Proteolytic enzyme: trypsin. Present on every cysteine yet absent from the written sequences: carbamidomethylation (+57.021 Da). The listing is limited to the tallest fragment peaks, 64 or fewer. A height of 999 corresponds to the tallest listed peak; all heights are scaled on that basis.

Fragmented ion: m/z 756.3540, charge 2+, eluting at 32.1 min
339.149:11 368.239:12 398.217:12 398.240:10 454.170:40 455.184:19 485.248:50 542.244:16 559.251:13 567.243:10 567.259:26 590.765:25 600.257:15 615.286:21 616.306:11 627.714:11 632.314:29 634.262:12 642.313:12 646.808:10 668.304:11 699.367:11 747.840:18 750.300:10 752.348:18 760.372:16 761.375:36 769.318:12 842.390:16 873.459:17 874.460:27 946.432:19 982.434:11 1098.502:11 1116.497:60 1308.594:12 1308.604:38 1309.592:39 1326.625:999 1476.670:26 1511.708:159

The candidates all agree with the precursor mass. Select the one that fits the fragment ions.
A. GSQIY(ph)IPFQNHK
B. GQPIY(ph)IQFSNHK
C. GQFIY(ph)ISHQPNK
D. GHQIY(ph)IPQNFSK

(B)
Per candidate, the matched b and y ions number 1 for A, 9 for B, 1 for C and 0 for D.

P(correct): 0.99
Labelled peaks: 398.217 = y3; 485.248 = y4; 567.259 = internal PIY(ph)I; 615.286 = y9^2; 632.314 = y5; 747.840 = p-NH3^2; 752.348 = b6; 760.372 = y6; 842.390 = internal PIY(ph)IQF; 873.459 = y7; 1116.497 = y8; 1308.604 = y10-H2O; 1309.592 = y10-NH3; 1326.625 = y10; 1511.708 = p